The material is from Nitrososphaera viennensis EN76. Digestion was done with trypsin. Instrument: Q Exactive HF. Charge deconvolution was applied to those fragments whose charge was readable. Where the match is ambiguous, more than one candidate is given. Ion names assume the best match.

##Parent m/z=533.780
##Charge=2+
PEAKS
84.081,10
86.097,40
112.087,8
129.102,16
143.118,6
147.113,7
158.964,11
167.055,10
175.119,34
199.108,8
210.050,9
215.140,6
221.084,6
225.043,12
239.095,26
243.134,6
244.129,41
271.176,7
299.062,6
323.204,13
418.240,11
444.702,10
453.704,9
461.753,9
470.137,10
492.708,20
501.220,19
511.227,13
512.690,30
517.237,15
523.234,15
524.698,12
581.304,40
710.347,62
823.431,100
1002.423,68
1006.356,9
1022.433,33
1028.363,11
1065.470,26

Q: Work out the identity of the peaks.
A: [(175.119, "y1"), (418.240, "y3"), (581.304, "y4"), (710.347, "y5"), (823.431, "y6"), (461.753, "y7++"), (244.129, "b3"), (215.140, "internal LE-CO"), (243.134, "internal LE"), (84.081, "imm(K-NH3)"), (86.097, "imm(L/I)"), (112.087, "imm(R-NH3)")]

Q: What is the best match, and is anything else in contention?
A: SGVLEYKDR
ID confidence: almost certain, 99%
Close rivals: none

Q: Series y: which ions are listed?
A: y1, y3, y4, y5, y6 and y7.

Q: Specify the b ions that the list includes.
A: b3.